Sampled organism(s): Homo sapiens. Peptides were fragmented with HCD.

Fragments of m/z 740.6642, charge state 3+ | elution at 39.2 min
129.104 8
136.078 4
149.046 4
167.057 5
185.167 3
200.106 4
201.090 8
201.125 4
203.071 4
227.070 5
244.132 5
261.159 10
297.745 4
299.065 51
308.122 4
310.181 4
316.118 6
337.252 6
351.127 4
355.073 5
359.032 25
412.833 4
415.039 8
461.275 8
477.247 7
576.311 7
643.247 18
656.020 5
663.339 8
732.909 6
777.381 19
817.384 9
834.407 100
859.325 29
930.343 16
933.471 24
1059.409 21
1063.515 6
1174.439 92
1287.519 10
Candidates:
* PPSDMDSEAEDLVGNSDSLNK: 99%
Chemical formula: C89H142N24O40S; Precursor mass error: +7.7 ppm; Matched intensity: 68%; Protein: Golgin subfamily A member 4 (GOLGA4, Q13439); Protein positions: 116-136; Taxon: Homo sapiens; Precursor neutral mass: 2218.971 Da
Labelled peaks:
129.104 8 y1-H2O+
136.078 4 unknown
149.046 4 unknown
167.057 5 unknown
185.167 3 unknown
200.106 4 unknown
201.090 8 int EA
201.125 4 int SL
203.071 4 unknown
227.070 5 unknown
244.132 5 y2-NH3+
261.159 10 y2+
297.745 4 unknown
299.065 51 unknown
308.122 4 unknown
310.181 4 unknown
316.118 6 int AED
337.252 6 unknown
351.127 4 unknown
355.073 5 unknown
359.032 25 unknown
412.833 4 unknown
415.039 8 unknown
461.275 8 y4+
477.247 7 unknown
576.311 7 y5+
643.247 18 b6+
656.020 5 unknown
663.339 8 y6+
732.909 6 unknown
777.381 19 y7+
817.384 9 y8-NH3+
834.407 100 y8+
859.325 29 b8+
930.343 16 unknown
933.471 24 y9+
1059.409 21 b10+
1063.515 6 unknown
1174.439 92 b11+
1287.519 10 b12+